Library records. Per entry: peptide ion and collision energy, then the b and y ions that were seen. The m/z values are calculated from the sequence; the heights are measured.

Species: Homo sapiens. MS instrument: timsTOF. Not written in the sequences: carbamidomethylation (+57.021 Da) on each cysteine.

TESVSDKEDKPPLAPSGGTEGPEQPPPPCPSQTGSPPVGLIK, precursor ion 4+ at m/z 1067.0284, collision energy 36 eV
640.8641;46% [y13^2] 723.4763;37% [y7] 866.4586;53% [y17^2] 867.5298;7% [y9] 914.9849;100% [y18^2]
948.9629;39% [b19^2] 968.5775;67% [y10] 1041.9949;59% [b21^2] 1090.5214;47% [b22^2] 1096.6361;33% [y11]
1119.5165;18% [b10] 1155.0426;15% [b23^2] 1219.0719;46% [b24^2] 1267.5983;32% [b25^2] 1280.7208;28% [y13]

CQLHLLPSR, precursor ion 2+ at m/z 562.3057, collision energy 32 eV
289.0965;48% [b2] 359.2037;61% [y3] 402.1806;64% [b3] 472.2878;81% [y4] 539.2395;74% [b4]
585.3719;82% [y5] 652.3235;80% [b5] 722.4308;40% [y6] 765.4076;100% [b6] 835.5148;81% [y7]

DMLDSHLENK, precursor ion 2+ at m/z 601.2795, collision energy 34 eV
247.0747;31% [b2] 360.1588;32% [b3] 390.1983;75% [y3] 503.2824;67% [y4] 640.3413;27% [y5]
699.2767;36% [b6] 727.3734;61% [y6] 812.3607;36% [b7] 842.4003;68% [y7] 941.4033;13% [b8]
955.4843;100% [y8] 1055.4463;40% [b9]

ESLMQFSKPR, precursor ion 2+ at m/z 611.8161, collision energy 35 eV
217.0819;45% [b2] 272.1717;40% [y2] 330.1660;40% [b3] 400.2667;23% [y3] 461.2065;12% [b4]
487.2987;86% [y4] 634.3671;100% [y5] 762.4257;62% [y6] 823.3655;31% [b7] 893.4662;24% [y7]
1006.5502;14% [y8]

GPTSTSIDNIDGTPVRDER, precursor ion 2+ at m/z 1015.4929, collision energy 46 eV
304.1616;95% [y2] 531.2409;86% [b6] 759.3519;74% [b8] 929.4799;100% [y8] 1101.5059;51% [b11]
1158.5273;66% [b12] 1271.6339;58% [y11] 1499.7449;27% [y13]

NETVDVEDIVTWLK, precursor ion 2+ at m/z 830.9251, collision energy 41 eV
244.0928;41% [b2] 345.1405;100% [b3] 446.2762;41% [y3] 547.3239;29% [y4] 559.2358;39% [b5]
646.3923;19% [y5] 658.3043;24% [b6] 759.4763;23% [y6] 787.3469;46% [b7] 874.5033;27% [y7]
902.3738;33% [b8] 1003.5459;46% [y8] 1015.4578;25% [b9] 1102.6143;28% [y9] 1217.6412;80% [y10]
1316.7096;5% [y11] 1417.7573;14% [y12]

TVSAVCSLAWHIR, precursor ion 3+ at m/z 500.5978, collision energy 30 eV
425.2619;47% [y3] 611.3412;66% [y4] 682.3784;100% [y5] 795.4624;59% [y6] 882.4944;62% [y7]
1042.5251;9% [y8]

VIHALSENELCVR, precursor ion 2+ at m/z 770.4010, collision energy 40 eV
350.2187;44% [b3] 421.2558;100% [b4] 434.2180;78% [y3] 534.3398;58% [b5] 621.3719;39% [b6]
676.3447;28% [y5] 864.4574;38% [b8] 919.4302;43% [y7] 1006.4622;54% [y8] 1119.5463;61% [y9]
1190.5834;24% [y10]

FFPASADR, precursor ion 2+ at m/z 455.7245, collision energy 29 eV
392.1969;22% [b3] 448.2150;37% [y4] 463.2340;20% [b4] 519.2521;100% [y5] 763.3734;57% [y7]

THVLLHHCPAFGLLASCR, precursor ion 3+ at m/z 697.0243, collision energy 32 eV
239.1139;60% [b2] 338.1823;58% [b3] 422.1816;69% [y3] 451.2664;45% [b4] 493.2188;47% [y4]
499.7531;78% [b8^2] 546.2869;99% [y10^2] 564.3504;48% [b5] 583.7980;61% [b10^2] 606.3028;65% [y5]
657.3322;63% [b11^2] 685.8430;79% [b12^2] 694.8317;77% [y12^2] 719.3868;65% [y6] 763.3612;89% [y13^2]
776.4083;50% [y7] 838.4683;38% [b7] 876.4453;100% [y15^2] 923.4767;45% [y8] 925.9794;58% [y16^2]
994.5089;45% [y17^2] 994.5139;40% [y9] 1091.5667;44% [y10]

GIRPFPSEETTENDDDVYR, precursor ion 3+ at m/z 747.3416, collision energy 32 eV
327.2139;60% [b3] 338.1823;51% [y2] 437.2507;32% [y3] 507.2562;57% [b9^2] 513.2122;39% [y8^2]
552.2776;100% [y4] 557.7800;17% [b10^2] 563.7360;87% [y9^2] 571.3351;65% [b5] 608.3038;41% [b11^2]
614.2598;39% [y10^2] 667.3046;55% [y5] 729.8466;60% [b13^2] 755.4199;39% [b7] 782.3315;18% [y6]
884.4625;65% [b8] 896.3745;51% [y7] 1013.5051;23% [b9] 1025.4170;18% [y8] 1114.5527;35% [b10]
1126.4647;41% [y9] 1227.5125;6% [y10] 1344.6431;6% [b12]